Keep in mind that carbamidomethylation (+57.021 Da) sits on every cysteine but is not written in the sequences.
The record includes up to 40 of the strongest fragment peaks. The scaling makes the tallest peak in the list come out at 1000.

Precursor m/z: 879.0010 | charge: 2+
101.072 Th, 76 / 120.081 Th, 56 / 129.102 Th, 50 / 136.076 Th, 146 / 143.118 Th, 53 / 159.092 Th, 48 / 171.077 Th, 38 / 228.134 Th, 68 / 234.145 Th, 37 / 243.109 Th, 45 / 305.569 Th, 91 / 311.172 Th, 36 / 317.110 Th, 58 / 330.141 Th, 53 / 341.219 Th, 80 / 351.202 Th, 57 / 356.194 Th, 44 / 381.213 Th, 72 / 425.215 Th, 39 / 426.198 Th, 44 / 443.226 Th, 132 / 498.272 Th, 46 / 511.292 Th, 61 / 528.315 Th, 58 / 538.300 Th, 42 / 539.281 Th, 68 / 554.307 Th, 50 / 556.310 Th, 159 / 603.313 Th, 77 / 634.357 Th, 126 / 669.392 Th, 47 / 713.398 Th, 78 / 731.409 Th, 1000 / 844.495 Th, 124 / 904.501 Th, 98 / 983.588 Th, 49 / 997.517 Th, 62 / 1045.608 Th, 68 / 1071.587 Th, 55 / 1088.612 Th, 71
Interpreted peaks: 234.15 (y2); 381.21 (y3); 634.36 (y6); 731.41 (y7); 844.50 (y8); 1088.61 (y10); 443.23 (b4); 556.31 (b5); 669.39 (b6); 129.10 (y1-H2O); 713.40 (y7-H2O); 1071.59 (y10-NH3); 311.17 (b3-H2O); 425.22 (b4-H2O); 426.20 (b4-NH3); 538.30 (b5-H2O); 539.28 (b5-NH3); 528.32 (a5); 228.13 (int(NL)); 243.11 (int(QN)); 330.14 (int(SQN)); 341.22 (int(NLI)); 351.20 (int(PPGV)); 356.19 (int(QNL)); 498.27 (int(PPGVF)); 101.07 (Imm-Q); 120.08 (Imm-F)
Rank 1: LSQNLISR(cit)IPPGVFSK (confidence 90%)
PTMs: citrullination on R8
Formula: C80H133N21O23
Monoisotopic mass: 1755.9883 Da
Precursor mass error: -0.5 ppm
Explained intensity: 75%
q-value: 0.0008
Neutral mass: 1755.987 Da
Order not shown by the fragments: L1-N4, S7-R8, P11-V13, S15-K16

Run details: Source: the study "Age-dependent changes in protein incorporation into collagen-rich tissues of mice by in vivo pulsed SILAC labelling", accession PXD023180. organism=Mus musculus. Sample details: treatment: pulsed SILAC heavy lysine diet. Digestion of the proteins employed trypsin. Peptide fragmentation: HCD.